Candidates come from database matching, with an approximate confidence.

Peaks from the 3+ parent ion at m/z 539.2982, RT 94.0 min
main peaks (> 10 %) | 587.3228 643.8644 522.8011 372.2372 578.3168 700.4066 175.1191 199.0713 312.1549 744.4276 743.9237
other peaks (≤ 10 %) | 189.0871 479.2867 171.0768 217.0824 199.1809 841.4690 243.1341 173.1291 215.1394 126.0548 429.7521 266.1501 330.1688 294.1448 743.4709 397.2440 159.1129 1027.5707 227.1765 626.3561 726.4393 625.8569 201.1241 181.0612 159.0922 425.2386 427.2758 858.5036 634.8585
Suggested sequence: ESLLESVDWLIRR
Conf.: 0.99
Next best: none
Modifications: none
Molecular formula: C72H118N20O22
Calculated monoisotopic mass: 1614.8730 Da
Bond coverage: 9 of 12
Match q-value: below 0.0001
Neutral mass: 1614.873 Da
Order not shown by the fragments: W9-R12
Labelled peaks: 159.0922 imm. W | 173.1291 SL-CO internal | 175.1191 y1 | 189.0871 a2 | 199.0713 b2-H2O | 199.1809 LL-CO internal | 201.1241 SL internal | 215.1394 LE-CO internal | 217.0824 b2 | 227.1765 LL internal | 243.1341 LE internal | 312.1549 b3-H2O | 330.1688 b3 | 372.2372 y5^2 | 425.2386 b4-H2O | 427.2758 y3-NH3 | 429.7521 y6^2 | 479.2867 y7^2 | 522.8011 y8^2 | 578.3168 y9-H2O^2 | 587.3228 y9^2 | 634.8585 y10-H2O^2 | 643.8644 y10^2 | 700.4066 y11^2 | 726.4393 y5-NH3 | 743.4709 y5 | 743.9237 y12^2 | 744.4276 y12^2+i | 841.4690 y6-NH3 | 858.5036 y6 | 1027.5707 y8-NH3

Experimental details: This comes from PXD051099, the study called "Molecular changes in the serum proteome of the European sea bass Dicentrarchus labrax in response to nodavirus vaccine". This sample is of Dicentrarchus labrax origin. Peptides were generated by digestion with trypsin. Spectra were acquired on Orbitrap Exploris 480.